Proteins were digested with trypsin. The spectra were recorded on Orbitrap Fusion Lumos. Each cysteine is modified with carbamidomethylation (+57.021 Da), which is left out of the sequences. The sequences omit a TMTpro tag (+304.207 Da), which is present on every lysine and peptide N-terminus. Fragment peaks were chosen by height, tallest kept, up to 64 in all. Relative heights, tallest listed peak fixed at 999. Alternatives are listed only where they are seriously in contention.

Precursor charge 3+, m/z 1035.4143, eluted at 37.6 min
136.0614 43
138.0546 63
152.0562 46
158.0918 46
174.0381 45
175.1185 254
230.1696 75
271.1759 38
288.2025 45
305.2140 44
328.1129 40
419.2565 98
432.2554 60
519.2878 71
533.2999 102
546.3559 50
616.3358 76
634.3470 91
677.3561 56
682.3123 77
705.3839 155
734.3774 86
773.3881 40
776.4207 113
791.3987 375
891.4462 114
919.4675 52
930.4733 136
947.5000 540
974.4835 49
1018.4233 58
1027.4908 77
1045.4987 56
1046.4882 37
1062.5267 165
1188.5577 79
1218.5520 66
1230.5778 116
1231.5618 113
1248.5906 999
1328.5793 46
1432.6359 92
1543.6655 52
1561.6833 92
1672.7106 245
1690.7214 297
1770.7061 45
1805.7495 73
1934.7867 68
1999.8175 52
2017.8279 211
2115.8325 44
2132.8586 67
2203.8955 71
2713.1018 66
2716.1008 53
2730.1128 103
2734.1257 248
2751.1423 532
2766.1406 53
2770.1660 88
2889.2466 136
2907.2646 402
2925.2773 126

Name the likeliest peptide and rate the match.
NNTAADT(ph)EDEES(ph)DGEDRGGGTSGSLR [high]

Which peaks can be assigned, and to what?
158.0918,y1-NH3
175.1185,y1
271.1759,y2-NH3
288.2025,y2
305.2140,cleaved tag
419.2565,b1
432.2554,y4
519.2878,y5
533.2999,b2
616.3358,b3-H2O
634.3470,b3
677.3561,y7
682.3123,y14(2+)
705.3839,b4
734.3774,y8
773.3881,y9-H2O
776.4207,b5
791.3987,y9
891.4462,b6
930.4733,y10-NH3
947.5000,y10
974.4835,b7-H3PO4
1045.4987,y11-NH3
1062.5267,y11
1218.5520,b9-H3PO4
1230.5778,y13-H2O
1231.5618,y13-NH3
1248.5906,y13
1432.6359,y15-H3PO4
1561.6833,y16-H3PO4
1690.7214,y17-H3PO4
1805.7495,y18-H3PO4
1934.7867,y19-H3PO4

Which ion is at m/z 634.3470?
The peak at m/z 634.3470 comes from b3, that is, the first 3 residues (NNT), charge 1+.

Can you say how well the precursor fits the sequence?
We calculate m/z 1035.4144, so the error is -0.1 ppm.

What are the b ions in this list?
b1, b2, b3, b4, b5 and b6.

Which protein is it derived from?
Nipped-B-like protein (Nipbl, Q6KCD5), residues 2655 to 2680.